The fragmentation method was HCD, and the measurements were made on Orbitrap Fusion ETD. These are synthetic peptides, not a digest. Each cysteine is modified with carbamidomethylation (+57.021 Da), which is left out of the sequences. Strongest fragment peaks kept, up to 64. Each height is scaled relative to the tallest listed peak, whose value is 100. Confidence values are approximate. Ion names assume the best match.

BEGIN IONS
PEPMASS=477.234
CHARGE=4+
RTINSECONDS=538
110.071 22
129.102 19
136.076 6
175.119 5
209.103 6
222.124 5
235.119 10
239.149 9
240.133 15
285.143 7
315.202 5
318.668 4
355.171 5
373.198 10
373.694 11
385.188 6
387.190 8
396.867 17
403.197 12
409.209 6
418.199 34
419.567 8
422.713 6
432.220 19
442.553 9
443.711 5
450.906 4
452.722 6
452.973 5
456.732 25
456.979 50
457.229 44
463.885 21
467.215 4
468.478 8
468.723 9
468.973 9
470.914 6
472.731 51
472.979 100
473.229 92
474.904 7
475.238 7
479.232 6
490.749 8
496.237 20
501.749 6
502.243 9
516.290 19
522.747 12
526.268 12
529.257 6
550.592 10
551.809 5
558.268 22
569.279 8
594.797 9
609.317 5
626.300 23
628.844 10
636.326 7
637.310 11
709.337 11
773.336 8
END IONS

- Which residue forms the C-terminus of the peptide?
  R, that is, arginine.

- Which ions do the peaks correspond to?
  y_1 (175.119), y_3 (432.220), y_4 (569.279), y_4²⁺ (285.143), y_5 (626.300), y_6 (773.336), y_7²⁺ (443.711), y_8²⁺ (479.232), y_9²⁺ (522.747), y_10²⁺ (558.268), y_11³⁺ (418.199), y_12³⁺ (463.885), y_13³⁺ (496.237), y_14³⁺ (550.592), b_8²⁺ (475.238), y_6-CH4SO (709.337), y_9-CH4SO²⁺ (490.749), y_10-CH4SO²⁺ (526.268), b_2-H2O (239.149), b_2-NH3 (240.133), b_3-NH3 (403.197), b_5-H2O (636.326), b_5-NH3 (637.310), b_5-H2O²⁺ (318.668), b_7-H2O²⁺ (422.713), b_9-H2O²⁺ (501.749), b_9-NH3²⁺ (502.243), parent-H2O⁴⁺ (472.731), parent-NH3⁴⁺ (472.979), internal HA (209.103), internal PH (235.119), H immonium (110.071), Y immonium (136.076), parent-NH3⁴⁺ iso1 (473.229)

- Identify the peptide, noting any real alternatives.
  1) QKYPHHASAIM(+15.99)GHQER: near certain, 99%

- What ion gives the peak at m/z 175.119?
  You are looking at y_1 at m/z 175.119, which corresponds to the last residue (R), charge 1+.

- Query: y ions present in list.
  y1, y3, y4, y5, y6, y7, y8, y9, y10, y11, y12, y13 and y14.